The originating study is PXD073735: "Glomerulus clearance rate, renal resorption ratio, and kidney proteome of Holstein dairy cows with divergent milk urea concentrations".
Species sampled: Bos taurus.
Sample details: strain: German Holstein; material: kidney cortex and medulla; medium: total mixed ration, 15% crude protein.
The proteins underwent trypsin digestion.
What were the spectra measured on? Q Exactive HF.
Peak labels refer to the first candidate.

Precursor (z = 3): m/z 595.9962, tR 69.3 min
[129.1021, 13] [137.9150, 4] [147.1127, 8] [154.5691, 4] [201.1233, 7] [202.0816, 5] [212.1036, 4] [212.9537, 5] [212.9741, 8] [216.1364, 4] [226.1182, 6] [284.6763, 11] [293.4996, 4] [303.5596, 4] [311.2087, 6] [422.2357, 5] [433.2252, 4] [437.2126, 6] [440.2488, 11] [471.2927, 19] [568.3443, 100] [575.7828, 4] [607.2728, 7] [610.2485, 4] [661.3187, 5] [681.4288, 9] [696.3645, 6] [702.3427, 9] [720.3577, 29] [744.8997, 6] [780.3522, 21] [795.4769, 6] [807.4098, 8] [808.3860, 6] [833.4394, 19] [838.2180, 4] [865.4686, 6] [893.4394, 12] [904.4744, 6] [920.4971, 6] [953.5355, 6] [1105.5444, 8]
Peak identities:
m/z 129.1021: y1-H2O
m/z 147.1127: y1
m/z 202.0816: internal SN
m/z 212.1036: internal PN
m/z 216.1364: b2
m/z 284.6763: y5^2+
m/z 471.2927: y4
m/z 568.3443: y5
m/z 607.2728: b5
m/z 681.4288: y6
m/z 702.3427: b6-H2O
m/z 720.3577: b6
m/z 795.4769: y7
m/z 833.4394: b7
m/z 865.4686: y8-NH3
m/z 904.4744: b8
m/z 953.5355: y9
m/z 1105.5444: b10
Plausible peptides: {"SKFDELIASNLPPNLK": "high, 99%"}
PTMs: none | Chemical formula: C81H132N20O25 | Calculated monoisotopic mass: 1784.9672 Da | Precursor mass error: -0.3 ppm | Bonds covered: 10 of 15 | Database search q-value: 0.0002 | Order not fixed by the main ion series: S1-K2, F3-E5, P13-L15